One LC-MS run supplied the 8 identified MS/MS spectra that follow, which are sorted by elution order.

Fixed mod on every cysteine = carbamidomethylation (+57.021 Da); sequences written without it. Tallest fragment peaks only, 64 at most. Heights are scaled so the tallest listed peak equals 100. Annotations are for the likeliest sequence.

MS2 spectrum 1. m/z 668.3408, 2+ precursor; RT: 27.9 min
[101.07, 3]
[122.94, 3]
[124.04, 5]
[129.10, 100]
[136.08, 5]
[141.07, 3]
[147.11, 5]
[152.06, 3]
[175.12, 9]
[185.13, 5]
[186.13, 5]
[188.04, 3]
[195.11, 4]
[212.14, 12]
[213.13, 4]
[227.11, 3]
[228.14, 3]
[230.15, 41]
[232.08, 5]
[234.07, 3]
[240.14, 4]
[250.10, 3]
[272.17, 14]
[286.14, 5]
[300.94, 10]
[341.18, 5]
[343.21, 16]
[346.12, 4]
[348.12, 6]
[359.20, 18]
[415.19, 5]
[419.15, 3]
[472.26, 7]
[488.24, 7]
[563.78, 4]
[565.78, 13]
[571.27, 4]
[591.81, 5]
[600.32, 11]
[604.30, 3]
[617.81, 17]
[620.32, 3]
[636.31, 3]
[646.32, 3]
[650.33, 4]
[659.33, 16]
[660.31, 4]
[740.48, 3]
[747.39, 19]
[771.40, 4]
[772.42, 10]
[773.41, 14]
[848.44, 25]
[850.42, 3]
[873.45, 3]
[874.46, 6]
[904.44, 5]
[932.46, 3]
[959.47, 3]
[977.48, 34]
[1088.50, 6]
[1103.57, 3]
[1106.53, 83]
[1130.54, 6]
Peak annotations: 101.07 (immonium Q); 175.12 (y1); 212.14 (b2-H2O); 213.13 (b2-NH3); 230.15 (b2); 272.17 (y2); 286.14 (b5-H2O++); 341.18 (b3-H2O); 343.21 (y3); 359.20 (b3); 472.26 (y4); 488.24 (b4); 571.27 (b5-H2O); 600.32 (y5); 617.81 (y10++); 659.33 (prec-H2O++); 747.39 (y6); 848.44 (y7); 959.47 (y8-H2O); 977.48 (y8); 1088.50 (y9-H2O); 1106.53 (y9)
Proposed peptides: {"TKEETFQEAPR": "99%"}
Cleavages seen: 10 of 10 | Stretches of unproven order: none

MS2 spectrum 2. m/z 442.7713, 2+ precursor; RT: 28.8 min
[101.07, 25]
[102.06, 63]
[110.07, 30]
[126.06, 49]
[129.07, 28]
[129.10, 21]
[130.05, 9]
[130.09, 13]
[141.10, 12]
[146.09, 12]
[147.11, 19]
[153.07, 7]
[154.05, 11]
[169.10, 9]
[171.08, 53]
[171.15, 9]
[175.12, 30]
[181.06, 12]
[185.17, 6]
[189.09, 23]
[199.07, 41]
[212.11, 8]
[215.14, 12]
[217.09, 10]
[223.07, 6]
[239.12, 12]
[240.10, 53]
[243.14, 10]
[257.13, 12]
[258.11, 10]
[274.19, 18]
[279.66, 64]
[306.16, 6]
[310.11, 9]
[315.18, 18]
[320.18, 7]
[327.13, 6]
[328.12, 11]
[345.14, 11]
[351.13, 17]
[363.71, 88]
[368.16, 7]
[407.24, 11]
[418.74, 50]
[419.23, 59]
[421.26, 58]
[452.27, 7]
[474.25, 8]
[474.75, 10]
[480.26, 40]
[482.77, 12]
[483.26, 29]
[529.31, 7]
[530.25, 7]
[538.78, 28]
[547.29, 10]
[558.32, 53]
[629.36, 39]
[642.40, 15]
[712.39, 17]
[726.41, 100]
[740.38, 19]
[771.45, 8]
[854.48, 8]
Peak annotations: 102.06 (immonium E); 175.12 (y1); 215.14 (a2); 243.14 (b2); 529.31 (y4); 642.40 (y5); 771.45 (y6)
Proposed peptides: {"IEIEKPR": "90%"}
Cleavages seen: 4 of 6 | Stretches of unproven order: E4-P6
Another precursor seems to contribute: ESEQQPAHFVR, 3+, precursor 443.22. Ions: 217.09 (b2); 274.19 (y2); 421.26 (y3); 558.32 (y4); 629.36 (y5); 726.41 (y6); 854.48 (y7)

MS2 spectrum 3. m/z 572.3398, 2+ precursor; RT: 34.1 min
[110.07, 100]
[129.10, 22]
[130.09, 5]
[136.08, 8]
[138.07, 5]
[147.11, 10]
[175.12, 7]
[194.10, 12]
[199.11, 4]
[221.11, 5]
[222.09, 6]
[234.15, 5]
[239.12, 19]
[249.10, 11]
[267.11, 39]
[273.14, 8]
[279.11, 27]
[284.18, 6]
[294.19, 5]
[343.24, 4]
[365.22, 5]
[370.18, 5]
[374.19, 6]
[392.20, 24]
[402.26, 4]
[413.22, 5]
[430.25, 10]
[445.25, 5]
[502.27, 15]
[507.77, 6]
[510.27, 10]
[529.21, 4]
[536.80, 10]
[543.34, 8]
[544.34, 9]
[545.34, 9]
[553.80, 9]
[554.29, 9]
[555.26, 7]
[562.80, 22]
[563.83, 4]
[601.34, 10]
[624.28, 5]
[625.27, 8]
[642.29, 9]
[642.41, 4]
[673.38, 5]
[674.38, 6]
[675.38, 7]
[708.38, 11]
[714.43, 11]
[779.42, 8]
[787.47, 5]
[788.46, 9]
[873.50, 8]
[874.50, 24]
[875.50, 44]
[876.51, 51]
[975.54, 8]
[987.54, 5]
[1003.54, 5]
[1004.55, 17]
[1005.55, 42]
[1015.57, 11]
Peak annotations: 129.10 (y1-H2O); 130.09 (y1-NH3); 147.11 (y1); 234.15 (y2); 402.26 (a4); 413.22 (b4-NH3); 430.25 (b4); 445.25 (y4); 502.27 (y5); 543.34 (b5); 563.83 (prec-NH3++); 601.34 (y6); 642.41 (b6); 714.43 (y7); 1015.57 (y10)
Proposed peptides: {"KGMIIVGPNSK": "90%"}
Cleavages seen: 7 of 10 | Stretches of unproven order: G2-I4, P8-N9

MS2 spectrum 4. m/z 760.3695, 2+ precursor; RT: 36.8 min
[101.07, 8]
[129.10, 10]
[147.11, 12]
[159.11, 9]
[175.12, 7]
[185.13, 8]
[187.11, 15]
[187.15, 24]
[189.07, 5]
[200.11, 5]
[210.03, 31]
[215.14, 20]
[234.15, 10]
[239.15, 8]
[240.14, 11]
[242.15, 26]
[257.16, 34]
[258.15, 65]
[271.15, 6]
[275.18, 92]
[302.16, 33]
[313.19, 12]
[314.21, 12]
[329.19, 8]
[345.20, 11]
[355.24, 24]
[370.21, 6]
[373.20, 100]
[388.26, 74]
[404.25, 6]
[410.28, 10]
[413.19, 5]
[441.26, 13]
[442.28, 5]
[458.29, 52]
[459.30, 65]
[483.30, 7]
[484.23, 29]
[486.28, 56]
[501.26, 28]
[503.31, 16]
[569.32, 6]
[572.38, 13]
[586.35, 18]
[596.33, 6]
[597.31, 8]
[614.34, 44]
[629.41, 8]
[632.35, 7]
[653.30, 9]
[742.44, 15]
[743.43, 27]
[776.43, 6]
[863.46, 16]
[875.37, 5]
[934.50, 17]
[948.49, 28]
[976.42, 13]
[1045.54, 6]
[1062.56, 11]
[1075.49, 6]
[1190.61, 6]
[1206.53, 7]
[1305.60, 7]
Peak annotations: 129.10 (y1-H2O); 147.11 (y1); 187.15 (a2); 215.14 (b2); 314.21 (b3); 653.30 (y11++); 875.37 (y7); 976.42 (y8); 1075.49 (y9); 1206.53 (y10); 1305.60 (y11)
Proposed peptides: {"TIVMVTHDEDMTK": "90%"}
Cleavages seen: 6 of 12 | Stretches of unproven order: T1-I2, H7-T12

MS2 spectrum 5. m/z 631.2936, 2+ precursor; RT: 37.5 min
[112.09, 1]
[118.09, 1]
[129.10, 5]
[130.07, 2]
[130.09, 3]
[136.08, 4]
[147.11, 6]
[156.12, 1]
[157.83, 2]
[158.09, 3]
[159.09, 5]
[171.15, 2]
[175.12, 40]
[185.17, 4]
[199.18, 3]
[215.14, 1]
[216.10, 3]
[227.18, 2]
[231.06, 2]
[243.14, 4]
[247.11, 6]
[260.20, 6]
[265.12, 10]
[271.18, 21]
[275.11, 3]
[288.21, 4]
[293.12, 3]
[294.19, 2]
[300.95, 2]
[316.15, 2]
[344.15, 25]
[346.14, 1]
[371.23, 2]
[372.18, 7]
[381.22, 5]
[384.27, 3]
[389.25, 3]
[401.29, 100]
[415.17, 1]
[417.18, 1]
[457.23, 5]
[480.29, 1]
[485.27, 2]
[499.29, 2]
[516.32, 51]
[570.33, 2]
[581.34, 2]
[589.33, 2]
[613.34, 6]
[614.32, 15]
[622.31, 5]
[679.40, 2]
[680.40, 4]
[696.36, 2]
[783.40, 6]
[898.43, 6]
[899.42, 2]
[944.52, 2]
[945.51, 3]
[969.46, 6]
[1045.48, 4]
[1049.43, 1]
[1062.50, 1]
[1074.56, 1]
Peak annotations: 129.10 (y1-H2O); 130.09 (y1-NH3); 136.08 (immonium Y); 147.11 (y1); 265.12 (a2); 275.11 (b2-H2O); 293.12 (b2); 294.19 (y2); 346.14 (b3-H2O); 381.22 (y3); 480.29 (y4); 581.34 (y5); 696.36 (y6); 783.40 (y7); 898.43 (y8); 969.46 (y9)
Proposed peptides: {"EYADSDTVSFK": "90%"}
Cleavages seen: 9 of 10 | Stretches of unproven order: E1-Y2

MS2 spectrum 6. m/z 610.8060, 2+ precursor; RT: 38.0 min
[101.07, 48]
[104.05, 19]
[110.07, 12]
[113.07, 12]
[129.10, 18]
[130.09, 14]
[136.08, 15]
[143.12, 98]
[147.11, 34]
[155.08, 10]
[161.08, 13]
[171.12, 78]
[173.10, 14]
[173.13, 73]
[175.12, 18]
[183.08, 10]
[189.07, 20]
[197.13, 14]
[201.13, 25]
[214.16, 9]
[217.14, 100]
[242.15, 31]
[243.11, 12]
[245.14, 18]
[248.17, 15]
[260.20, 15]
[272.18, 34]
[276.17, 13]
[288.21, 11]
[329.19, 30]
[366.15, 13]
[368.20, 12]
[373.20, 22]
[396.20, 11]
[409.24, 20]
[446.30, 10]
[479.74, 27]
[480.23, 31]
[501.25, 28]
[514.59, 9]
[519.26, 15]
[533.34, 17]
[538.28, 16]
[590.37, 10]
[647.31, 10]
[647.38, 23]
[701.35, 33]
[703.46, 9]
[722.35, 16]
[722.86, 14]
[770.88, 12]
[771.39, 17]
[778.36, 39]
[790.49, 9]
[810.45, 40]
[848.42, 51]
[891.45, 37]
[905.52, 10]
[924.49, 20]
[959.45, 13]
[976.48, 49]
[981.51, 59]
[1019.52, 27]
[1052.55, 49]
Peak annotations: 101.07 (immonium Q); 104.05 (immonium M); 110.07 (immonium H); 136.08 (immonium Y); 175.12 (y1); 217.14 (a2); 245.14 (b2); 272.18 (y2); 373.20 (b3); 409.24 (y3); 479.74 (y7-H2O++); 480.23 (y7-NH3++); 538.28 (y4); 701.35 (y5); 848.42 (y6); 959.45 (y7-NH3); 976.48 (y7)
Proposed peptides: {"MIQFYEHPR": "99%"}
Cleavages seen: 7 of 8 | Stretches of unproven order: M1-I2

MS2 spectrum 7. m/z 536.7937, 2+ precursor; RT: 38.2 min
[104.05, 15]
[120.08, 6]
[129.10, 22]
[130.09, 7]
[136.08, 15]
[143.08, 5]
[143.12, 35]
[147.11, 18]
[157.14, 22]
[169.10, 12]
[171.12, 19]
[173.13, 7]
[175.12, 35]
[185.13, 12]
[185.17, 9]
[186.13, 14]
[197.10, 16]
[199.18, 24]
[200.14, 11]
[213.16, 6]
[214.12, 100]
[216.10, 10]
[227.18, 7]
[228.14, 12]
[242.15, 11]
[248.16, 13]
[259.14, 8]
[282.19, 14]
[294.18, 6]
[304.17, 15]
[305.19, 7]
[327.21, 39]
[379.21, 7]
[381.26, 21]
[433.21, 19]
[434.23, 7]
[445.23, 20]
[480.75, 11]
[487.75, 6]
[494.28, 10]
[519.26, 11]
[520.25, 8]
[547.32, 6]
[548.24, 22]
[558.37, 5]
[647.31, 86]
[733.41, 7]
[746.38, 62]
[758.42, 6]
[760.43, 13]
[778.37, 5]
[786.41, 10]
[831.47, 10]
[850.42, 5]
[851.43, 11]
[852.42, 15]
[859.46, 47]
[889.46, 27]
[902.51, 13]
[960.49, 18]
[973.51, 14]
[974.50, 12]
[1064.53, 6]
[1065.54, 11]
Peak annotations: 175.12 (y1); 185.17 (LV-CO internal); 186.13 (a2); 197.10 (b2-NH3); 200.14 (NL-CO internal); 213.16 (LV internal); 214.12 (b2); 228.14 (NL internal); 304.17 (y2); 327.21 (b3); 433.21 (y3); 548.24 (y4); 647.31 (y5); 746.38 (y6); 859.46 (y7); 973.51 (y8)
Proposed peptides: {"VNLVVDEER": "99%"}
Cleavages seen: 8 of 8 | Stretches of unproven order: none

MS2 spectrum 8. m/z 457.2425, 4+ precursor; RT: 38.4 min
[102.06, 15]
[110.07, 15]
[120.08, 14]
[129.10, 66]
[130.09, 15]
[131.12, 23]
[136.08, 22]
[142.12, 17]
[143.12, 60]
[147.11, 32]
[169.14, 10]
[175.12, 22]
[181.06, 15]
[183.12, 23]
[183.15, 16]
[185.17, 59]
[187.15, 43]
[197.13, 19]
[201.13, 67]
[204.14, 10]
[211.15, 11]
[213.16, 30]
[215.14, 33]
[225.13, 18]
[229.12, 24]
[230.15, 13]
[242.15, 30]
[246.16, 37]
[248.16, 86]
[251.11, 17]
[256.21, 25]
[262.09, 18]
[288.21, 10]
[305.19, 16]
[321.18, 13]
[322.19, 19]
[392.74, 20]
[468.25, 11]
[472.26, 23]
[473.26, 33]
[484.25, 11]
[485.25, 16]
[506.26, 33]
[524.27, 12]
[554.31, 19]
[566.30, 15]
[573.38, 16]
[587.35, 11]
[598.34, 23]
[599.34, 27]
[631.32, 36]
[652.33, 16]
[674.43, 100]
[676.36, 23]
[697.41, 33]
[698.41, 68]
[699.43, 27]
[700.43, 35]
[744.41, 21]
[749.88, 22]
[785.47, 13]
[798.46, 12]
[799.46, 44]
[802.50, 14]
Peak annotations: 102.06 (immonium E); 110.07 (immonium H); 129.10 (y1-H2O); 130.09 (y1-NH3); 147.11 (y1); 201.13 (a2); 229.12 (b2); 230.15 (y2-H2O); 248.16 (y2); 676.36 (y6); 749.88 (y13++)
Proposed peptides: {"VEVDEAKEHLAELDTK": "90%"}
Cleavages seen: 5 of 15 | Stretches of unproven order: V1-E2, D4-L10, A11-D14

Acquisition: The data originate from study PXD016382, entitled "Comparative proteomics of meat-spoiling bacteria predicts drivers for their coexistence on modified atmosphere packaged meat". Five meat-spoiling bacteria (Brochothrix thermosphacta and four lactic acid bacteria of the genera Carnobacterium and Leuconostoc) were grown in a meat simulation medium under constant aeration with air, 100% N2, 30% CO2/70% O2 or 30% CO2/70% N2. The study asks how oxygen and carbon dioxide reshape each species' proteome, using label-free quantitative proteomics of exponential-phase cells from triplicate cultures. Conditions of this sample: material: bacterial cells; medium: meat simulation medium; time: exponential growth phase. Digestion of the proteins employed trypsin. MS/MS on Q Exactive HF-X, fragmentation by HCD.